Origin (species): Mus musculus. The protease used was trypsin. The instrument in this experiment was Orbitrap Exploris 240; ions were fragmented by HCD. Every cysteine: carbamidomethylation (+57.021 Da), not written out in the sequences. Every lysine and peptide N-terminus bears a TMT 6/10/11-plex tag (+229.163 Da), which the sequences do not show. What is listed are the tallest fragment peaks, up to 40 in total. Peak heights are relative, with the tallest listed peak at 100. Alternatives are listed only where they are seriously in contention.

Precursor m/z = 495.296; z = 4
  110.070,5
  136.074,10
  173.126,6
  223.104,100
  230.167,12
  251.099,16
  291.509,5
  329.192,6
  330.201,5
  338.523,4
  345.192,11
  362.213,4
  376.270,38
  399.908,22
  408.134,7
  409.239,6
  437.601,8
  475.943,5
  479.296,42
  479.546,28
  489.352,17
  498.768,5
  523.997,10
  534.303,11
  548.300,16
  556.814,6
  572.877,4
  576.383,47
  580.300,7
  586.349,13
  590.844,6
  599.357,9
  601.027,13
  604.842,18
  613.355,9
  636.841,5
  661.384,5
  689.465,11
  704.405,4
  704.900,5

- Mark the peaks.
  y1: 376.270
y2: 489.352
y3: 576.383
y4: 689.465
y8²⁺: 572.877
b1: 345.192
b8-NH3²⁺: 580.300
b9-NH3²⁺: 636.841
parent-CH4SO⁴⁺: 479.296
intact tag: 230.167
parent-CH4SO⁴⁺ isotope: 479.546

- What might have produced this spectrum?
  DVSRM(ox)RSVLISLK, fairly confident, 95%